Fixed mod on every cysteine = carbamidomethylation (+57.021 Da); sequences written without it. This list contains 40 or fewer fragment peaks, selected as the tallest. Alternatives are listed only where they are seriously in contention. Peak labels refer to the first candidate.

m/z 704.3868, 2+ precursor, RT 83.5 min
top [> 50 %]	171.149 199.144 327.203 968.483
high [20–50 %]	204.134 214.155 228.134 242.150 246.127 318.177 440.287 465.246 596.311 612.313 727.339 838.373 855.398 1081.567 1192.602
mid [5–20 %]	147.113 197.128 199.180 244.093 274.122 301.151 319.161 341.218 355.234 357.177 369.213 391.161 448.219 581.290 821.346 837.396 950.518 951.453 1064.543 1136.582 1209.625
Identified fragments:
ion	m/z
y1 +K	147.11
y2 +G	204.13
y3 +N	318.18
y4 +F	465.25
y5 +F	612.31
y6 +D	727.34
y7 +Q	855.40
y8 +L	968.48
y9 +L	1081.57
y10 +Q	1209.63
b2 +VV	199.14
b3 +Q	327.20
b4 +L	440.29
y3-NH3	301.15
y4-NH3	448.22
y7-H2O	837.40
y7-NH3	838.37
y8-NH3	951.45
y9-NH3	1064.54
y10-NH3	1192.60
y10-H2O++	596.31
a2	171.15
internal QL-CO	214.16
internal VQ	228.13
internal QL	242.15
internal QD	244.09
internal VQL	341.22
internal QLL	355.23
internal LQD	357.18
internal QDF	391.16
Candidate: VVQLLQDFFNGK
How sure: 99%
Competing matches: none found
Modifications: none
Elemental formula: C66H102N16O18
Theoretical neutral mass: 1406.7558 Da
Mass error: +2.3 ppm
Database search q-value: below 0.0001
Taxon: Entamoeba histolytica
Measured neutral mass: 1406.759 Da

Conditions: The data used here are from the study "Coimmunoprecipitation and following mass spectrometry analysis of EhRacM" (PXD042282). Organism of origin: Entamoeba histolytica HM-1:IMSS. Sample conditions: strain: HM-1:IMSS; material: trophozoites; genotype: HA-EhRacM overexpression; treatment: DSP crosslinking; medium: BIS medium; extract: anti-HA co-immunoprecipitation eluate. Enzyme: trypsin. Spectra were acquired on Orbitrap Fusion Lumos.